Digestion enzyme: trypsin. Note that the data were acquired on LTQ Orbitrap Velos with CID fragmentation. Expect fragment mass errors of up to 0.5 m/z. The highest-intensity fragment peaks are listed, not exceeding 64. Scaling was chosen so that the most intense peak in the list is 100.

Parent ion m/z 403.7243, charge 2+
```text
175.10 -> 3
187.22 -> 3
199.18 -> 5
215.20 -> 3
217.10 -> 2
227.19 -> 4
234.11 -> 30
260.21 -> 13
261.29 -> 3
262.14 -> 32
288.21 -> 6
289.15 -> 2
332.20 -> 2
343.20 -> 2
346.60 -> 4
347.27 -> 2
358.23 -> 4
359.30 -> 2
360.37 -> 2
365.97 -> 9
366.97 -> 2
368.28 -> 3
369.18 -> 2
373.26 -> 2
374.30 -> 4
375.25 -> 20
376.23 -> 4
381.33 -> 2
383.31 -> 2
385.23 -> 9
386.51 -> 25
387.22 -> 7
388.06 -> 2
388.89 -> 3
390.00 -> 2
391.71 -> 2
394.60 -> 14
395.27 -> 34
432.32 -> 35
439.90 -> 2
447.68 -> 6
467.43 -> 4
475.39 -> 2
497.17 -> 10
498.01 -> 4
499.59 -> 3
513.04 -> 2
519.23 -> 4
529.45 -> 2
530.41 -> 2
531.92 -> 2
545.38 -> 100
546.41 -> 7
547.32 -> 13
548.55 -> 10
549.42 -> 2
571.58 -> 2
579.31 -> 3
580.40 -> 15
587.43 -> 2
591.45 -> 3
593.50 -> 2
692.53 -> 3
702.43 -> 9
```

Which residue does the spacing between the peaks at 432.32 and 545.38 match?
Subtraction gives 113.06, which matches the residue mass of leucine or isoleucine (L/I) (113.08).

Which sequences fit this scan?
1) NFLGDLK: probable, 90%

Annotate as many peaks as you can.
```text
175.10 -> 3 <?>
187.22 -> 3 <?>
199.18 -> 5 <?>
215.20 -> 3 <?>
217.10 -> 2 <?>
227.19 -> 4 <?>
234.11 -> 30 <a_2>
260.21 -> 13 <y_2>
261.29 -> 3 <?>
262.14 -> 32 <b_2>
288.21 -> 6 <?>
289.15 -> 2 <?>
332.20 -> 2 <?>
343.20 -> 2 <?>
346.60 -> 4 <?>
347.27 -> 2 <?>
358.23 -> 4 <?>
359.30 -> 2 <?>
360.37 -> 2 <?>
365.97 -> 9 <?>
366.97 -> 2 <?>
368.28 -> 3 <?>
369.18 -> 2 <?>
373.26 -> 2 <?>
374.30 -> 4 <?>
375.25 -> 20 <b_3 or y_3>
376.23 -> 4 <?>
381.33 -> 2 <?>
383.31 -> 2 <?>
385.23 -> 9 <?>
386.51 -> 25 <?>
387.22 -> 7 <?>
388.06 -> 2 <?>
388.89 -> 3 <?>
390.00 -> 2 <?>
391.71 -> 2 <?>
394.60 -> 14 <precursor-H2O^2>
395.27 -> 34 <?>
432.32 -> 35 <y_4>
439.90 -> 2 <?>
447.68 -> 6 <?>
467.43 -> 4 <?>
475.39 -> 2 <?>
497.17 -> 10 <?>
498.01 -> 4 <?>
499.59 -> 3 <?>
513.04 -> 2 <?>
519.23 -> 4 <?>
529.45 -> 2 <?>
530.41 -> 2 <?>
531.92 -> 2 <?>
545.38 -> 100 <y_5>
546.41 -> 7 <y_5+i>
547.32 -> 13 <b_5>
548.55 -> 10 <?>
549.42 -> 2 <?>
571.58 -> 2 <?>
579.31 -> 3 <?>
580.40 -> 15 <?>
587.43 -> 2 <?>
591.45 -> 3 <?>
593.50 -> 2 <?>
692.53 -> 3 <y_6>
702.43 -> 9 <?>
```

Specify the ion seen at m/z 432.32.
What appears at m/z 432.32 is y_4, namely the last 4 residues (GDLK), charge 1+.

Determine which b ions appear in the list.
b2 and b5.

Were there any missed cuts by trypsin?
The peptide contains none.

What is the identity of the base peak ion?
m/z 545.38 represents y_5, namely the last 5 residues (LGDLK), charge 1+.